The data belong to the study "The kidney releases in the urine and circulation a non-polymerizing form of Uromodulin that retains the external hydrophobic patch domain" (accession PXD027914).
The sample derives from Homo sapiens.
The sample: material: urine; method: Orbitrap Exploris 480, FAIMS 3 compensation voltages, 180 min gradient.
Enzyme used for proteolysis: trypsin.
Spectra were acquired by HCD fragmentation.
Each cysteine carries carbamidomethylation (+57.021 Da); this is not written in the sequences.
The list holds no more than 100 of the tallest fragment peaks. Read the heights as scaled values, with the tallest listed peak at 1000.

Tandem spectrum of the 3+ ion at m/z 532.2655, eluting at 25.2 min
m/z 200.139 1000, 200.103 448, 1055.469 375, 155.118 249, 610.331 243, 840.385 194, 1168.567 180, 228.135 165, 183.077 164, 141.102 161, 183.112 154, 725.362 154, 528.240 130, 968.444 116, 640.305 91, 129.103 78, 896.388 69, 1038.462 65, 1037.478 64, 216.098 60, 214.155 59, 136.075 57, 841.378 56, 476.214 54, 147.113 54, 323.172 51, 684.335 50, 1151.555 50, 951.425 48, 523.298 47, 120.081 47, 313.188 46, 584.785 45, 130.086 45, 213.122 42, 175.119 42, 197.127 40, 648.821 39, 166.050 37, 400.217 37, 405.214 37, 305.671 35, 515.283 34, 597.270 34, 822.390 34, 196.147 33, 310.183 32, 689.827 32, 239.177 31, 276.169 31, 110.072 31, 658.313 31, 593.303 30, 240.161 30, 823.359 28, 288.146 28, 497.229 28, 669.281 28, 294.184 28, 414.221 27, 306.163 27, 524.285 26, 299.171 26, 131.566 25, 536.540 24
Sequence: NIAQLSQDDSGRYK
Estimated confidence: 0.99
Mods: none
Chemical formula: C66H107N21O25
Calculated monoisotopic mass: 1593.7747 Da
Bond coverage: 10 of 13
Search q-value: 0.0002
From protein: Polymeric immunoglobulin receptor (PIGR, P01833)
Location: 96-109
Neutral mass: 1593.775 Da
Fragment matches: {"y1-H2O": 129.103, "y1-NH3": 130.086, "immonium Y": 136.075, "y1": 147.113, "internal AQ": 200.103, "a2": 200.139, "internal SQ": 216.098, "b2": 228.135, "b3": 299.171, "y5++": 305.671, "internal IAQ": 313.188, "internal AQLS": 400.217, "y8-NH3++": 476.214, "y4": 523.298, "y9++": 528.240, "y10++": 584.785, "y5-NH3": 593.303, "y5": 610.331, "y11-NH3++": 640.305, "y11++": 648.821, "y12++": 684.335, "y6": 725.362, "y7-NH3": 823.359, "y7": 840.385, "y8-NH3": 951.425, "y8": 968.444, "y9-H2O": 1037.478, "y9-NH3": 1038.462, "y9": 1055.469, "y10": 1168.567}